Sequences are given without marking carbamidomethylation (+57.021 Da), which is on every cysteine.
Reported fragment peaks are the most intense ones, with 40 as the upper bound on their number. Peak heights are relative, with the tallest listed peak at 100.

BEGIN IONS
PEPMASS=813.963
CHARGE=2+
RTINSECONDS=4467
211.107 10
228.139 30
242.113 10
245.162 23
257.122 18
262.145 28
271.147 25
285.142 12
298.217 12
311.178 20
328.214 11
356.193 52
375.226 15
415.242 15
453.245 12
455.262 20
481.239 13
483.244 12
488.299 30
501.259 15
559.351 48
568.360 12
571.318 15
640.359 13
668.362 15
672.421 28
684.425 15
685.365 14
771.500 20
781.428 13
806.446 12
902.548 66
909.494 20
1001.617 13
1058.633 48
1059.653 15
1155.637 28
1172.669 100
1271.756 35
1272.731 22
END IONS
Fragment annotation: 262.15 is y2 +DK, 375.23 is y3 +L, 488.30 is y4 +L, 559.35 is y5 +A, 672.42 is y6 +L, 771.50 is y7 +V, 902.55 is y8 +M, 1001.62 is y9 +V, 1058.63 is y10 +G, 1172.67 is y11 +N, 1271.76 is y12 +V, 228.14 is b3 +VGA, 356.19 is b4 +Q, 455.26 is b5 +V, 1155.64 is y11-NH3, 415.24 is internal MVLA
Best hit: VGAQVNGVMVLALLDK
Probability: 99%
Lower-ranked matches: none
Modifications: none | Formula: C72H127N19O21S | Explained intensity: 61% | Bond coverage: 12 of 15 | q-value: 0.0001 | Taxon: Oncorhynchus mykiss | Measured neutral mass: 1625.911 Da | Order not shown by the fragments: V1-A3, D15-K16

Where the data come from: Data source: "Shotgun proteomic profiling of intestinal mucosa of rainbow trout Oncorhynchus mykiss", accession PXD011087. This one is from Oncorhynchus mykiss. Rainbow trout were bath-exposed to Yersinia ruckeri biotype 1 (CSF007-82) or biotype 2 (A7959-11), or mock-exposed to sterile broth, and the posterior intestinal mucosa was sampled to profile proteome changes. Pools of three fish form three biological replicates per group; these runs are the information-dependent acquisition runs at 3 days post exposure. The digesting enzyme was trypsin. Instrument for these spectra: TripleTOF 5600.